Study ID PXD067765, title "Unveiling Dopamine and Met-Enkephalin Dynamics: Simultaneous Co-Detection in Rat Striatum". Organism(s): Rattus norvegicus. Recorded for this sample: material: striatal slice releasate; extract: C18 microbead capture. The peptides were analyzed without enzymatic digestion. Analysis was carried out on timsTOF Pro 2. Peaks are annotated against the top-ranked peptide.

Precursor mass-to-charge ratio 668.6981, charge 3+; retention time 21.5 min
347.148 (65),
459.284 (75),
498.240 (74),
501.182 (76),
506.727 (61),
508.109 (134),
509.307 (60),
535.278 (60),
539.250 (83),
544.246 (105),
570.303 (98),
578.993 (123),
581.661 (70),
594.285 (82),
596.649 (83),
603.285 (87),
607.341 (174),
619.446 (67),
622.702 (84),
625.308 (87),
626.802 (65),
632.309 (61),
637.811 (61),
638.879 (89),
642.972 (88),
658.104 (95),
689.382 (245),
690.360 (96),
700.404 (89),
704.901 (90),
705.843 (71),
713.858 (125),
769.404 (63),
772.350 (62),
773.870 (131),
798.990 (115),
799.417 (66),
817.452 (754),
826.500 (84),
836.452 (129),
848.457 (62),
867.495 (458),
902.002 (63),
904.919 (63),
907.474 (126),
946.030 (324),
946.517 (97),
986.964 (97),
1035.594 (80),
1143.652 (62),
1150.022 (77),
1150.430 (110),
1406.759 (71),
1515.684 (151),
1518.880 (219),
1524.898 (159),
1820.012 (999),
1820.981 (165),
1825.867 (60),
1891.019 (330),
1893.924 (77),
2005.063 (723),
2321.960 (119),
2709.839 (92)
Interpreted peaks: 459.284: y(4); 689.382: y(6); 836.452: y(7); 907.474: y(8); 1035.594: y(9); 638.879: y(11)^2; 1518.880: y(13); 817.452: y(14)^2; 1820.012: y(16); 607.341: y(16)^3; 1891.019: y(17); 946.030: y(17)^2; 570.303: y(5)-18; 902.002: y(16)-17^2; 946.517: y(17)^2 iso1
Ranked matches:
  [Acetyl]-AASVDLELKKAFTELQAK (secure, 99%)
Modifications: acetylation on the N-terminus
Matched intensity: 42%
Protein match: Prefoldin subunit 1 (Pfdn1, A0A8I6A4I0)
Species: Rattus norvegicus
Measured neutral mass: 2003.072 Da